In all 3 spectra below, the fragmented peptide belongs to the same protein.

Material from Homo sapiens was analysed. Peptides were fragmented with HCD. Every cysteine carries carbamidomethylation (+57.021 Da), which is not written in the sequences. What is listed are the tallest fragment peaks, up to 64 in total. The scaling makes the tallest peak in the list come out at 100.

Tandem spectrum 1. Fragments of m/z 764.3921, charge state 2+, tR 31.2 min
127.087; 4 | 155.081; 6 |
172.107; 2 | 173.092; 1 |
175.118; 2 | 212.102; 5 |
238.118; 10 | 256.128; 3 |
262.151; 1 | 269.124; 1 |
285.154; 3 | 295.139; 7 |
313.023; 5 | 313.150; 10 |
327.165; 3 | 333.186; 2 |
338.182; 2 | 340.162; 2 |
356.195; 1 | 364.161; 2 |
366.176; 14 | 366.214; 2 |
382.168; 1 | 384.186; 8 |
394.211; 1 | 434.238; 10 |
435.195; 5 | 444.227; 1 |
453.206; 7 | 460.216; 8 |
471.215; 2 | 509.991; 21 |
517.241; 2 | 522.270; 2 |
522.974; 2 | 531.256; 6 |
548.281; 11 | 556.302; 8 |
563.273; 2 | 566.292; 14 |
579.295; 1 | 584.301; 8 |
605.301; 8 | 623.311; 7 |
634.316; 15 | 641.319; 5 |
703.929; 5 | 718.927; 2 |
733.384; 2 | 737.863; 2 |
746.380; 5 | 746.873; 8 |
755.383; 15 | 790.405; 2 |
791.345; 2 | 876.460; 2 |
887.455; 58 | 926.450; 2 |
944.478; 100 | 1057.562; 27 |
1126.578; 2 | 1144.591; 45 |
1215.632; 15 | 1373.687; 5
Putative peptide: GPGTASLGPGVAETGTR
Probability: 99%
Assigned peaks: 175.118 (y1+ +R) | 333.186 (y3+ +GT) | 434.238 (y4+ +T) | 563.273 (y5+ +E) | 634.316 (y6+ +A) | 733.384 (y7+ +V) | 790.405 (y8+ +G) | 887.455 (y9+ +P) | 444.227 (y9++) | 944.478 (y10+ +G) | 1057.562 (y11+ +L) | 1144.591 (y12+ +S) | 1215.632 (y13+ +A) | 1373.687 (y15+ +GT) | 155.081 (b2+ +GP) | 212.102 (b3+ +G) | 313.150 (b4+ +T) | 384.186 (b5+ +A) | 471.215 (b6+ +S) | 584.301 (b7+ +L) | 641.319 (b8+ +G) | 1126.578 (y12-H2O+) | 295.139 (b4-H2O+) | 366.176 (b5-H2O+) | 453.206 (b6-H2O+) | 566.292 (b7-H2O+) | 623.311 (b8-H2O+) | 876.460 (b11-H2O+) | 127.087 (a2+) | 285.154 (a4+) | 556.302 (a7+) | 755.383 (precursor-H2O++) | 173.092 (int(TA)) | 238.118 (int(PGT-H2O)) | 256.128 (int(PGT)) | 327.165 (int(PGTA))

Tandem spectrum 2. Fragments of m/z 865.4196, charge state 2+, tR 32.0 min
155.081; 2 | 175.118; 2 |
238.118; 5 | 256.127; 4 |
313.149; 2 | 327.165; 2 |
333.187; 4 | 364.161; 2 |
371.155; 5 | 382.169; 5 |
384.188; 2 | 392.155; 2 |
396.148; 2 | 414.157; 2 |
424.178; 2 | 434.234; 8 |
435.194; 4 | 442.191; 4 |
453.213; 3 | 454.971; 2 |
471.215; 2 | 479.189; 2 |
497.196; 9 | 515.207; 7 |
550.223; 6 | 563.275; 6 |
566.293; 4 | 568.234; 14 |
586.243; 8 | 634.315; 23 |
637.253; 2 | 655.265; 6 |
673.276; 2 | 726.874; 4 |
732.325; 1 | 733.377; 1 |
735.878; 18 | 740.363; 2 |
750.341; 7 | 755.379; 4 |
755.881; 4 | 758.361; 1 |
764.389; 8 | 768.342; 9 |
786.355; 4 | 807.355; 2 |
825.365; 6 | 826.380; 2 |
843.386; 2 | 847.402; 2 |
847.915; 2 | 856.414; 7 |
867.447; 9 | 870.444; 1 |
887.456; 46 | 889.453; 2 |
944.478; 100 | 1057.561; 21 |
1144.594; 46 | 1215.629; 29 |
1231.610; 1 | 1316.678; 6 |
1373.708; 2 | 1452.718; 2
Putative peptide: DSGPGTASLGPGVAETGTR
Probability: 99%
Assigned peaks: 175.118 (y1+ +R) | 333.187 (y3+ +GT) | 434.234 (y4+ +T) | 563.275 (y5+ +E) | 634.315 (y6+ +A) | 733.377 (y7+ +V) | 887.456 (y9+ +PG) | 944.478 (y10+ +G) | 1057.561 (y11+ +L) | 1144.594 (y12+ +S) | 1215.629 (y13+ +A) | 1316.678 (y14+ +T) | 1373.708 (y15+ +G) | 735.878 (y16++ +P) | 764.389 (y17++ +G) | 414.157 (b5+) | 515.207 (b6+ +T) | 586.243 (b7+ +A) | 673.276 (b8+ +S) | 786.355 (b9+ +L) | 843.386 (b10+ +G) | 726.874 (y16-H2O++) | 755.379 (y17-H2O++) | 755.881 (y17-NH3++) | 396.148 (b5-H2O+) | 497.196 (b6-H2O+) | 568.234 (b7-H2O+) | 655.265 (b8-H2O+) | 768.342 (b9-H2O+) | 825.365 (b10-H2O+) | 758.361 (a9+) | 856.414 (precursor-H2O++) | 155.081 (int(GP)) | 238.118 (int(PGT-H2O)) | 256.127 (int(PGT)) | 313.149 (int(GPGT)) | 327.165 (int(PGTA))

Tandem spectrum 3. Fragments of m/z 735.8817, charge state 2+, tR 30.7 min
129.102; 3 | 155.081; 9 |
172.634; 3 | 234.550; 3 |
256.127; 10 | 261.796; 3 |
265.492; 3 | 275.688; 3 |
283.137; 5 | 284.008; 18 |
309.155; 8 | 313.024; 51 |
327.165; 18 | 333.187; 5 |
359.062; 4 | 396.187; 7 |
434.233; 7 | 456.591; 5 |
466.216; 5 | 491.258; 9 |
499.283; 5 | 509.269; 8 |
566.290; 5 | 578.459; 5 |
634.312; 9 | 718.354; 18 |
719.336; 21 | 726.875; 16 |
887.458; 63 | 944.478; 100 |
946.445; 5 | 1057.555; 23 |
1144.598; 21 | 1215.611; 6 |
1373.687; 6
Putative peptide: PGTASLGPGVAETGTR
Probability: 99%
Assigned peaks: 333.187 (y3+ +GTR) | 434.233 (y4+ +T) | 634.312 (y6+ +AE) | 887.458 (y9+ +PGV) | 944.478 (y10+ +G) | 1057.555 (y11+ +L) | 1144.598 (y12+ +S) | 1215.611 (y13+ +A) | 1373.687 (y15+ +GT) | 155.081 (b2+ +PG) | 256.127 (b3+ +T) | 327.165 (b4+ +A) | 309.155 (b4-H2O+) | 396.187 (b5-H2O+) | 509.269 (b6-H2O+) | 566.290 (b7-H2O+) | 726.875 (precursor-H2O++)

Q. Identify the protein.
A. Scaffold attachment factor B2 (SAFB2, Q14151).

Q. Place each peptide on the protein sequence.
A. DSGPGTASLGPGVAETGTR (10-28), GPGTASLGPGVAETGTR (12-28), PGTASLGPGVAETGTR (13-28).

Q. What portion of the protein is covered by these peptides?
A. Covered residues: 19/953 (2%).